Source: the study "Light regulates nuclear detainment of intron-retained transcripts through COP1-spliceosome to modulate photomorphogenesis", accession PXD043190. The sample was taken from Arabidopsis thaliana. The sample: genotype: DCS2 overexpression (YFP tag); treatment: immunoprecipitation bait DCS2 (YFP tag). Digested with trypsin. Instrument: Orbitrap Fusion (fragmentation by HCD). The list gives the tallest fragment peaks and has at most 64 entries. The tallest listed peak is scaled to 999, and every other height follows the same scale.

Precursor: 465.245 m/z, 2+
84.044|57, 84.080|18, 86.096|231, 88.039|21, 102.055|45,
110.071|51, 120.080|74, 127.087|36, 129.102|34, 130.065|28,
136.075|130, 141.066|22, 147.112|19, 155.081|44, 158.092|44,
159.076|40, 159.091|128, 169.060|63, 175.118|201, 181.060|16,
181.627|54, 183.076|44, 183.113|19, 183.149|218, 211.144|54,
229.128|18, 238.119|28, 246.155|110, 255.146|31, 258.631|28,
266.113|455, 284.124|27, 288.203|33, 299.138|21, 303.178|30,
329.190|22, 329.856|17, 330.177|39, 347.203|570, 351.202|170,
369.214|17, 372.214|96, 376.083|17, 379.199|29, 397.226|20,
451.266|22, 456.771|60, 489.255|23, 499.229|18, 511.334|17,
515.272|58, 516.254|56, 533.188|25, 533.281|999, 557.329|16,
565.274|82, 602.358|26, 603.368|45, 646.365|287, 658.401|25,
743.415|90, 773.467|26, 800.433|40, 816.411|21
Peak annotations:
- y1 +R, 175.118
- y2 +A, 246.155
- y3 +T, 347.203
- y4 +W, 533.281
- y5 +L, 646.365
- y6 +P, 743.415
- y6^2, 372.214
- y7 +G, 800.433
- b3 +EGP, 284.124
- y1-NH3, 158.092
- y2-NH3, 229.128
- y3-H2O, 329.190
- y3-NH3, 330.177
- y4-H2O, 515.272
- y4-NH3, 516.254
- y4-NH3^2, 258.631
- b2-H2O, 169.060
- b3-H2O, 266.113
- b4-H2O, 379.199
- b5-H2O, 565.274
- a1, 102.055
- a2, 159.076
- GP-CO internal, 127.087
- GP internal, 155.081
- PL-CO internal, 183.149
- PL internal, 211.144
- imm E-H2O, 84.044
- imm L/I, 86.096
- imm W, 159.091
Top hit: EGPLWTAR [very strong]
Elemental formula: C42H64N12O12; Calculated mass: 928.4767 Da; Explained intensity: 77%; Bonds covered: 7 of 7; Neutral mass: 928.475 Da